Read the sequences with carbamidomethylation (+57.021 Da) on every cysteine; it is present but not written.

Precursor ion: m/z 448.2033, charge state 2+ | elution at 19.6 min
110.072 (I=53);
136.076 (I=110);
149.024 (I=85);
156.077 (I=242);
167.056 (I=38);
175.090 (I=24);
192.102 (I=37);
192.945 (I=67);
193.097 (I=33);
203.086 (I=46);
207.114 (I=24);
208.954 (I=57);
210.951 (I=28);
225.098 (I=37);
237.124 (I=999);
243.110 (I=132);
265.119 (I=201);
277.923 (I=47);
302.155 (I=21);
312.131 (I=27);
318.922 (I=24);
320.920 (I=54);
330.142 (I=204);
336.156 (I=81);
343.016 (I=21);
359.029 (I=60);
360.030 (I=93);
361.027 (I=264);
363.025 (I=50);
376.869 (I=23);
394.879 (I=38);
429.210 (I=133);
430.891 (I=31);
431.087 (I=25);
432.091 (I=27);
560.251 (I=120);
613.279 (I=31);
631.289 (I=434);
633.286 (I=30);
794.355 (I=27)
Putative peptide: TYAMVSSH
Probability correct: 99%
PTMs: none
Chemical formula: C38H58N10O13S
Precursor mass error: +1.7 ppm
Intensity explained: 72%
Bonds covered: 7 of 7
Organism: Homo sapiens
Ions assigned: 237.124 a(2); 631.289 y(6); 156.077 y(1); 330.142 y(3); 265.119 b(2); 429.210 y(4); 243.110 y(2); 560.251 y(5); 136.076 imm(Y); 336.156 b(3); 110.072 imm(H); 203.086 int AM; 225.098 y(2)-H2O; 613.279 y(6)-H2O; 312.131 y(3)-H2O; 794.355 y(7); 175.090 int AM-CO; 302.155 int AMV

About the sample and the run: Sample species: Homo sapiens. Method used for fragmentation: HCD.